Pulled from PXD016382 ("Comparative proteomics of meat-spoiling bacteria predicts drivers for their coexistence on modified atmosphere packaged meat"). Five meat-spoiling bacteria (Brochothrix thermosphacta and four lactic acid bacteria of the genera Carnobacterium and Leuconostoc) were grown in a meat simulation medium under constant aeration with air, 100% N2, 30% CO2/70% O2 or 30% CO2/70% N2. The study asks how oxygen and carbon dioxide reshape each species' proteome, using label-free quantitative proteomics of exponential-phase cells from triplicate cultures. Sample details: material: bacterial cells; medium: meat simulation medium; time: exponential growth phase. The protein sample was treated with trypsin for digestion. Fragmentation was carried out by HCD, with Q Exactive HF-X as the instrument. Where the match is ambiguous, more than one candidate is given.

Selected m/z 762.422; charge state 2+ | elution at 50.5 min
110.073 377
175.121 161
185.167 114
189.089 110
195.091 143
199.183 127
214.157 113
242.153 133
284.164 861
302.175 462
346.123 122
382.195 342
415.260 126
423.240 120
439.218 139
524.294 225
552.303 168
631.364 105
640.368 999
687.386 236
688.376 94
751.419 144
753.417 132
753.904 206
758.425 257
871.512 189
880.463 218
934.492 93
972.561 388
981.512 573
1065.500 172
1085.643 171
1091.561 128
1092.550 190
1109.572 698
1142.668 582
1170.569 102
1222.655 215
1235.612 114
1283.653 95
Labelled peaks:
175.121 → y1
423.240 → y3
524.294 → y4
751.419 → y6
880.463 → y7
981.512 → y8
1109.572 → y9
1222.655 → y10
189.089 → b2
302.175 → b3
415.260 → b4
1091.561 → y9-H2O
1092.550 → y9-NH3
284.164 → b3-H2O
753.417 → parent-H2O++
753.904 → parent-NH3++
214.157 → internal-IQ-CO
242.153 → internal-IQ
Sequence: STLIQTENLTFTR
Confidence in the match: 90%
Theoretical neutral mass: 1522.7991 Da; Bond coverage: 9 of 12; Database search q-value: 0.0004; Observed mass: 1522.829 Da